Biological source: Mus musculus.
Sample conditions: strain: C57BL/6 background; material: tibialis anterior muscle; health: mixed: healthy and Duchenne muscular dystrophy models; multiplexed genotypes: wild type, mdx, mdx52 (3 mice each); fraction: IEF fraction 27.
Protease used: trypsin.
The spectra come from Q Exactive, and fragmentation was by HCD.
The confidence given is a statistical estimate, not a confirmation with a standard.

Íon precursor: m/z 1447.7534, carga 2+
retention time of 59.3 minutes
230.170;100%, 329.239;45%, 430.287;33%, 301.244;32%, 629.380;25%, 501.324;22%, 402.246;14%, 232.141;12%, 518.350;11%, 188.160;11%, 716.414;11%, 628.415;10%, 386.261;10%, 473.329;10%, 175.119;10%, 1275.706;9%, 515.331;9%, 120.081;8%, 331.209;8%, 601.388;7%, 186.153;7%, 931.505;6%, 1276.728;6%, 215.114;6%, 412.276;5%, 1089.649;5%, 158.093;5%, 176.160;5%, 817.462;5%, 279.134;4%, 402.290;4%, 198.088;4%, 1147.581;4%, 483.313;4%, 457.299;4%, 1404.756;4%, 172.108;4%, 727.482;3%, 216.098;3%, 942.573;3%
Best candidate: [TMT6plex]-VTAQSTNSEETIEGEFNTVLLAVGR [almost certain]
Modifications: a TMT 6/10/11-plex tag on the N-terminus
Chemical formula: C121[13C]4H205N32[15N]O45
Monoisotopic mass: 2893.4872 Da
Precursor error: +1.7 ppm
Explained intensity: 87%
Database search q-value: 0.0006
From protein: Thioredoxin reductase 1, cytoplasmic (Txnrd1, Q9JMH6)
Residues: 383-407
Taxon: Mus musculus
Residues the ladder does not order: S8-E9, E10-I12, G14-E15, N17-T18
Interpreted peaks:
230.170;100% <intact tag>, 329.239;45% <b1>, 430.287;33% <b2>, 301.244;32% <a1>, 629.380;25% <b4>, 501.324;22% <b3>, 402.246;14% <y4>, 232.141;12% <y2>, 518.350;11% <n/a>, 188.160;11% <n/a>, 716.414;11% <b5>, 628.415;10% <y6>, 386.261;10% <n/a>, 473.329;10% <a3>, 175.119;10% <y1>, 1275.706;9% <y12>, 515.331;9% <y5>, 120.081;8% <imm(F)>, 331.209;8% <y3>, 601.388;7% <a4>, 186.153;7% <n/a>, 931.505;6% <b7>, 1276.728;6% <n/a>, 215.114;6% <y2-NH3>, 412.276;5% <b2-H2O>, 1089.649;5% <y10>, 158.093;5% <y1-NH3>, 176.160;5% <n/a>, 817.462;5% <b6>, 279.134;4% <n/a>, 402.290;4% <a2>, 198.088;4% <int(QS-H2O)>, 1147.581;4% <b9>, 483.313;4% <b3-H2O>, 457.299;4% <n/a>, 1404.756;4% <y13>, 172.108;4% <n/a>, 727.482;3% <y7>, 216.098;3% <int(QS)>, 942.573;3% <y9>